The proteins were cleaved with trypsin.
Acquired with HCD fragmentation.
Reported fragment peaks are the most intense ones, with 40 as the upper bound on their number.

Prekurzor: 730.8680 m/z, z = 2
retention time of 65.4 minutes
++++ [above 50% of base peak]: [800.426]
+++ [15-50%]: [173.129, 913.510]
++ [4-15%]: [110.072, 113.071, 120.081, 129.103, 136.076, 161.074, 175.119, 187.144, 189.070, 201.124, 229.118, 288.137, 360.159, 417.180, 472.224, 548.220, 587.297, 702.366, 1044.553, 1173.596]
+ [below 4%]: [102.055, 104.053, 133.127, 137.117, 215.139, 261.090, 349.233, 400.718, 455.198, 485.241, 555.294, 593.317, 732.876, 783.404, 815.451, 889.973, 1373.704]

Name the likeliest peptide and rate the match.
GMVEMIPNAETLR
Confidence: firm

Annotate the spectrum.
y7 at 800.426, y8 at 913.510, y9 at 1044.553, int. TL-28 at 187.144, b2 at 189.070, int. VE-28 at 201.124, y10 at 1173.596, int. VE at 229.118, b4 at 417.180, b3 at 288.137, y10^2 at 587.297, b5 at 548.220, int. MVE at 360.159, a2 at 161.074, y1 at 175.119, int. EM at 261.090, int. TL at 215.139, Imm-M at 104.053, y7-17 at 783.404, y7^2 at 400.718, Imm-E at 102.055

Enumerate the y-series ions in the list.
y1, y7, y8, y9 and y10.

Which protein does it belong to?
Phosphatidylinositol 4-phosphate 3-kinase C2 domain-containing subunit beta (PIK3C2B, O00750), residues 1127 to 1139.

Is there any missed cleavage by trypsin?
None present.